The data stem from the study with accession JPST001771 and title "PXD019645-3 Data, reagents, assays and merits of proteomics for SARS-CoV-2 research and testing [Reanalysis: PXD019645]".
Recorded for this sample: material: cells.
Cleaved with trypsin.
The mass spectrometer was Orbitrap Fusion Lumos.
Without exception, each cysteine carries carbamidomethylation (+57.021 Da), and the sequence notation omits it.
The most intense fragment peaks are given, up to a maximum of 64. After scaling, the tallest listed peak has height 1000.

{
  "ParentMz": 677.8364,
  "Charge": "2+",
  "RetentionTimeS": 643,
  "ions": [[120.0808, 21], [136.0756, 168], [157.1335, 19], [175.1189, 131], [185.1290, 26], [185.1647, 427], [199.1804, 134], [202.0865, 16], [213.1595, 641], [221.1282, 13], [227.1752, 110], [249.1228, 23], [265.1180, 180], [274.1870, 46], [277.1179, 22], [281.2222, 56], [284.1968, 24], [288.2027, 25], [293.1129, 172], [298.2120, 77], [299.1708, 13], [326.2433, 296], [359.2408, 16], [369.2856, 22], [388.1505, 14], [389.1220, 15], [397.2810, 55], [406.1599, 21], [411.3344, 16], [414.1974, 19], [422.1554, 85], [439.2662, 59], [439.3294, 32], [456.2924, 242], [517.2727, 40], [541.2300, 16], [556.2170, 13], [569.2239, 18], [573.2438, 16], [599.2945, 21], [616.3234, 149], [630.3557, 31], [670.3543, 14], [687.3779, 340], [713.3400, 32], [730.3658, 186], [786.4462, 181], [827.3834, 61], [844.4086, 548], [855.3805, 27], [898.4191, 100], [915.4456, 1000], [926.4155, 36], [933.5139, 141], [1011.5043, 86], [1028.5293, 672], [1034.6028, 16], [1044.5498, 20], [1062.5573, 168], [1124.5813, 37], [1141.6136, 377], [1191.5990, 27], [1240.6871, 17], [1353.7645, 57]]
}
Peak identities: 175.1189 is y1+ +R, 274.1870 is y2+ +V, 517.2727 is y4+ +NE, 630.3557 is y5+ +L, 687.3779 is y6+ +G, 786.4462 is y7+ +V, 933.5139 is y8+ +F, 1062.5573 is y9+ +E, 1191.5990 is y10+ +E, 293.1129 is b2+ +YE, 422.1554 is b3+ +E, 569.2239 is b4+ +F, 670.3543 is y6-NH3+, 1044.5498 is y9-H2O+, 265.1180 is a2+, 541.2300 is a4+, 388.1505 is int. EEF-H2O, 406.1599 is int. EEF, 414.1974 is int. GLNE, 120.0808 is F immonium, 136.0756 is Y immonium
Rank 1: YEEFVGLNEVR 99%
Modified residues: none
Chemical formula: C61H91N15O20
Matched intensity: 24%
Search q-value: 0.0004